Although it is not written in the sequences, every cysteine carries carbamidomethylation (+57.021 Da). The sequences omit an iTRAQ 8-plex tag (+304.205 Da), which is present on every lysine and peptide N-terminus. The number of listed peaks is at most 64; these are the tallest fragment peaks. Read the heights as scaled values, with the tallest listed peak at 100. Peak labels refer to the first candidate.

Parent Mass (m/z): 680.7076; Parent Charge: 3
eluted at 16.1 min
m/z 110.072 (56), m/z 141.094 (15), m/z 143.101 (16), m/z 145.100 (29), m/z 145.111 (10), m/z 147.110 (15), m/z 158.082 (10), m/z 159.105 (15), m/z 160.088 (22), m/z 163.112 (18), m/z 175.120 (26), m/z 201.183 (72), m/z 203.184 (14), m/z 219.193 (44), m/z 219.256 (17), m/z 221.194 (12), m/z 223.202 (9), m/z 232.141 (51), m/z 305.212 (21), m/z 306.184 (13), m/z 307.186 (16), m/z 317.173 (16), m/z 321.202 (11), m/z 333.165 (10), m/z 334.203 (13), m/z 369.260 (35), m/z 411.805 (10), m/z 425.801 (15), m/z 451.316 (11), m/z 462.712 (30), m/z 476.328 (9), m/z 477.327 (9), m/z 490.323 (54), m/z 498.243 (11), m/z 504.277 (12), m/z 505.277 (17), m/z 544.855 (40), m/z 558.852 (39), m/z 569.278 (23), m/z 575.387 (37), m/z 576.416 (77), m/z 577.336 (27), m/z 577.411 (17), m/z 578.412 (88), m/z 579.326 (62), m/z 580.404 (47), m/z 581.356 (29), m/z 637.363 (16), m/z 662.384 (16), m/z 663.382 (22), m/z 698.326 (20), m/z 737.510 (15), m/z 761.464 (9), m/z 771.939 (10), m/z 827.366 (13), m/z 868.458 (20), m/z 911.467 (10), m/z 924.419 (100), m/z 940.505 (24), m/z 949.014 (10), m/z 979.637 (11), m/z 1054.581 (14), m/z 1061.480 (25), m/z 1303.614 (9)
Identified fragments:
924.419	y8
110.072	Imm-H
490.323	b3(2+)
232.141	y2
558.852	b4(2+)
369.260	b1(2+)
462.712	y8(2+)
175.120	y1
1061.480	y9
569.278	y5
663.382	b6-NH3(2+)
305.212	cleaved tag
698.326	y6
737.510	b1
425.801	b2(2+)
827.366	y7
979.637	b3
498.243	y4
771.939	b8(2+)
1303.614	y11
Candidate: KLEHPEEAHEGR
Est. probability: 99%
Modifications: only the fixed ones | Share of listed intensity explained: 37% | Backbone bonds with an ion: 10 of 11 | Protein match: Protein SET (C7M84_014680, A0A423SSR6) | Observed mass: 2039.101 Da | Order taken from the database: H9-E10

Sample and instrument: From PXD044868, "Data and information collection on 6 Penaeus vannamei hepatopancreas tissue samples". Species: Penaeus vannamei. Sample conditions: material: hepatopancreas; treatment: white spot syndrome virus infection; time: 12 h post infection. The proteins underwent trypsin digestion. The instrument used was Q Exactive HF.